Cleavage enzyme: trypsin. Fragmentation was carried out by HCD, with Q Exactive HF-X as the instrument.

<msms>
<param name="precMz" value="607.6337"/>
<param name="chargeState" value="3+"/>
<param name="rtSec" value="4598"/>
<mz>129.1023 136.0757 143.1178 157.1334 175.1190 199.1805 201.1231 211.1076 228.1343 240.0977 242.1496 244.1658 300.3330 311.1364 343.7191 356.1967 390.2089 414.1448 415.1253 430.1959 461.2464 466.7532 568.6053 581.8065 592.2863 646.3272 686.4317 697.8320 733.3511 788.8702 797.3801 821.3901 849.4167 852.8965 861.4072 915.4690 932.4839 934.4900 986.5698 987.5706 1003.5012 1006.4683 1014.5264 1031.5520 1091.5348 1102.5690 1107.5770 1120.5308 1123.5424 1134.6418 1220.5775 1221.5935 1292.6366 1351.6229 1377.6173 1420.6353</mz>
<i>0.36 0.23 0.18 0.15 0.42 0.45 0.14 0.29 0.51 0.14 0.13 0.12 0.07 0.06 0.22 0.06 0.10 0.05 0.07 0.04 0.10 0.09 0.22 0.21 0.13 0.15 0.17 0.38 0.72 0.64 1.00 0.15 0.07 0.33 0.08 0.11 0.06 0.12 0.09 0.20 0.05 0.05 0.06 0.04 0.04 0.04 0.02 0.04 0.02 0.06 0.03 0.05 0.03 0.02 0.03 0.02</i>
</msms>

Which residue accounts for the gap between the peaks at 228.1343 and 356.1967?
Observed 128.0624, residue mass 128.0586, matched to glutamine (Q).

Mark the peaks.
175.1190 = y1; 211.1076 = b2-NH3; 228.1343 = b2; 343.7191 = y5(2+); 356.1967 = b3; 466.7532 = y7(2+); 581.8065 = y9(2+); 646.3272 = y10(2+); 686.4317 = y5; 697.8320 = y11(2+); 733.3511 = y12(2+); 788.8702 = y13-NH3(2+); 797.3801 = y13(2+); 852.8965 = y14-NH3(2+); 861.4072 = y14(2+); 915.4690 = y7-NH3

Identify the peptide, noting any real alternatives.
1. VQQACEMVMDILRER - 99%